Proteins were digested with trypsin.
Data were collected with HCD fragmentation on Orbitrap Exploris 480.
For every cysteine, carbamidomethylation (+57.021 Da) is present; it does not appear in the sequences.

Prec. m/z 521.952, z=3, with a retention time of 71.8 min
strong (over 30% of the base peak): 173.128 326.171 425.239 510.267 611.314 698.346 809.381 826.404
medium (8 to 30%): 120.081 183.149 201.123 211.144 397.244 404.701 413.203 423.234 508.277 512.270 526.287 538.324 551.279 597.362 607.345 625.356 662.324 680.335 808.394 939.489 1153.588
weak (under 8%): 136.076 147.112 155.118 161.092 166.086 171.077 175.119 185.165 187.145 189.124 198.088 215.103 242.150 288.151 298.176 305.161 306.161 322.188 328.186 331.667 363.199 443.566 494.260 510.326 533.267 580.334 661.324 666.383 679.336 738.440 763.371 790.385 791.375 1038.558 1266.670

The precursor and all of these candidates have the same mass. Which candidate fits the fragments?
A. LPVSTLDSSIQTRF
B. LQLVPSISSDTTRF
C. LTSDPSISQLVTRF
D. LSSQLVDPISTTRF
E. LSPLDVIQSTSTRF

Selected: E, LSPLDVIQSTSTRF. How many b and y ions does each candidate match? 5 for A, 4 for B, 3 for C, 7 for D and 17 for E.

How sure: 0.99
Annotated peaks: y1 166.086 | y2 322.188 | y3 423.234 | y4 510.267 | y5 611.314 | y5(2+) 306.161 | y6 698.346 | y7 826.404 | y8 939.489 | y9 1038.558 | y10 1153.588 | y11 1266.670 | b2 201.123 | b3 298.176 | b5 526.287 | b6 625.356 | b7 738.440 | y2-NH3 305.161 | y6-H2O 680.335 | y7-H2O 808.394 | y7-NH3 809.381 | y7-H2O(2+) 404.701 | b5-H2O 508.277 | b6-H2O 607.345 | a2 173.128 | a6 597.362 | PL-CO internal 183.149 | PL internal 211.144 | DV internal 215.103 | IQ internal 242.150 | PLD internal 326.171 | LDV internal 328.186 | SPLD internal 413.203 | PLDV internal 425.239 | PLDVI internal 538.324 | PLDVIQ internal 666.383 | Imm-F 120.081